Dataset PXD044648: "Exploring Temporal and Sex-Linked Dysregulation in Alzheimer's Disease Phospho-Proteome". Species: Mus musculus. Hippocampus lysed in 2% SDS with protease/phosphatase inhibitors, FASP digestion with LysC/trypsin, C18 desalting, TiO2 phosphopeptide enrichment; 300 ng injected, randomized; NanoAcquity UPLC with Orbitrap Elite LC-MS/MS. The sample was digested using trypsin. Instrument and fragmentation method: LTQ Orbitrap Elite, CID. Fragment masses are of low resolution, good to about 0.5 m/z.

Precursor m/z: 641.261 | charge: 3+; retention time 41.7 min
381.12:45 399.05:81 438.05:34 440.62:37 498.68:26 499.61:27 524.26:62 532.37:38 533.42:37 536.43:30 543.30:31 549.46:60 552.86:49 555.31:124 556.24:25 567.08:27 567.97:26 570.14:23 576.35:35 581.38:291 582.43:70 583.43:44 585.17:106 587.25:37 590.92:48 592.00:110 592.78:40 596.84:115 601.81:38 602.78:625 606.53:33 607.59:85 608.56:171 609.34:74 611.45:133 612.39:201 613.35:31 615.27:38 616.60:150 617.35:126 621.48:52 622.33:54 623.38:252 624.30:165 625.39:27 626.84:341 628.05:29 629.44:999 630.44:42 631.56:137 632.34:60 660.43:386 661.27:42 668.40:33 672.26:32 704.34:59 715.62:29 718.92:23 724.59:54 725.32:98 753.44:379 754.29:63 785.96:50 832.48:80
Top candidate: EEGTGESAGGS(+79.97)PARS(+79.97)LTR [60%] or EEGTGESAGGS(+79.97)PARSLT(+79.97)R [35%]
Protein: Syntaphilin (Snph, Q80U23)
Protein's organism: Mus musculus
Neutral mass: 1920.761 Da
Peak identities under the best match:
* 581.38 = y10^2+
* 616.60 = y11^2+ +A
* 660.43 = y12^2+ +S
* 753.44 = y14^2+ +GE
* 555.31 = y16^3+ +GT
* 611.45 = y12-98^2+
* 399.05 = b4-18
* 585.17 = b6-18
* 596.84 = b13-18^2+